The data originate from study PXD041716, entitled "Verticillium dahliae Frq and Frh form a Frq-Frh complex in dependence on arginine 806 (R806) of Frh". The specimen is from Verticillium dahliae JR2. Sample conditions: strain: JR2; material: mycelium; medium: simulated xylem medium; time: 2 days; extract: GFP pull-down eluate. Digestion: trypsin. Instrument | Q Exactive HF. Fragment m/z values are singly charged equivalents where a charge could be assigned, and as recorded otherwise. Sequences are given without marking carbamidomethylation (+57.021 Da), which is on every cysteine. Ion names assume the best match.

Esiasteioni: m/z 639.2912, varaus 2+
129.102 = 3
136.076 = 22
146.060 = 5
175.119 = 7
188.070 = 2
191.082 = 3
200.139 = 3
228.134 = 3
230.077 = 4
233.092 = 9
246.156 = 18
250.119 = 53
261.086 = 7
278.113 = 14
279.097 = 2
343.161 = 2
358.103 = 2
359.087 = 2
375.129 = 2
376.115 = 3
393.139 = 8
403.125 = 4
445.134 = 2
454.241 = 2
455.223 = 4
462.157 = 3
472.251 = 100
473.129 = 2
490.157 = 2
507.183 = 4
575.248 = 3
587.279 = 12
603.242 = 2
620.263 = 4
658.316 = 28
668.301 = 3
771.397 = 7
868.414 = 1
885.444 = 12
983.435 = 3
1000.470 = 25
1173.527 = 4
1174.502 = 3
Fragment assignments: 175.119 [y(1)]; 246.156 [y(2)]; 472.251 [y(4)]; 587.279 [y(5)]; 658.316 [y(6)]; 771.397 [y(7)]; 885.444 [y(8)]; 1000.470 [y(9)]; 278.113 [b(2)]; 393.139 [b(3)]; 507.183 [b(4)]; 620.263 [b(5)]; 454.241 [y(4)-18]; 455.223 [y(4)-17]; 868.414 [y(8)-17]; 983.435 [y(9)-17]; 261.086 [b(2)-17]; 375.129 [b(3)-18]; 376.115 [b(3)-17]; 490.157 [b(4)-17]; 603.242 [b(5)-17]; 250.119 [a(2)]; 200.139 [int(NL-28)]; 228.134 [int(NL)]; 230.077 [int(DN)]; 279.097 [int(YD)]; 343.161 [int(DNL)]; 136.076 [imm(Y)]
Plausible peptides:
1. NYDNLADPEAR (99%)
Monoisotopic mass: 1276.5684 Da; Explained intensity: 88%; Bond coverage: 8 of 10; Measured neutral mass: 1276.568 Da